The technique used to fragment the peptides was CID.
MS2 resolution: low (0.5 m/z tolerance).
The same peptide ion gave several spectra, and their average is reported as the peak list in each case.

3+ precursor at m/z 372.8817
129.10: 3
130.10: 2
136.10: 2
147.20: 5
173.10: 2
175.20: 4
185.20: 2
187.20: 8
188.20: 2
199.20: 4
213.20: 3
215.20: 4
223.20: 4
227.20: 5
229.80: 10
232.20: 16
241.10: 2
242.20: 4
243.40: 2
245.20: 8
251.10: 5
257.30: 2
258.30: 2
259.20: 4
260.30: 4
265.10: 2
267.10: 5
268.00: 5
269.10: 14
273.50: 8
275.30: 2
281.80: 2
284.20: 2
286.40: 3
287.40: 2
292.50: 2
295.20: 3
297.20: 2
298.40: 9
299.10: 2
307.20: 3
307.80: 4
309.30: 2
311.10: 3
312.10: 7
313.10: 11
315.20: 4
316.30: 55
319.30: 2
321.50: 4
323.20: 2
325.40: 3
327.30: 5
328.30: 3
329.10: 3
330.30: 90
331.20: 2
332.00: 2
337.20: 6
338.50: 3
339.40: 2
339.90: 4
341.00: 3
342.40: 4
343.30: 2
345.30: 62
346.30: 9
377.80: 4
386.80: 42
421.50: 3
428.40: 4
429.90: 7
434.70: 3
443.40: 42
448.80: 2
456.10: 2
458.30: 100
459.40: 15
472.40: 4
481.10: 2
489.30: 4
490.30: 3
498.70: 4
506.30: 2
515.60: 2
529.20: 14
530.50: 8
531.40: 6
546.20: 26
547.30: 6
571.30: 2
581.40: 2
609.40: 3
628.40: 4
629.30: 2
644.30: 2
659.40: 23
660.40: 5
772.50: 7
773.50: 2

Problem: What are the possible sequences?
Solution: RAGGM[+15.9949]GLILGR (confidence 0.99)

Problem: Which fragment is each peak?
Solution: 175.20: y1 | 229.80: y4(2+) | 232.20: y2 | 245.20: b5(2+) | 330.30: b7(2+) | 345.30: y3 | 386.80: b8(2+) | 443.40: b9(2+) | 458.30: y4 | 459.40: y4+i | 489.30: b5 | 546.20: b6 | 547.30: b6+i | 628.40: y6 | 629.30: y6+i | 659.40: b7 | 660.40: b7+i | 772.50: b8 | 773.50: b8+i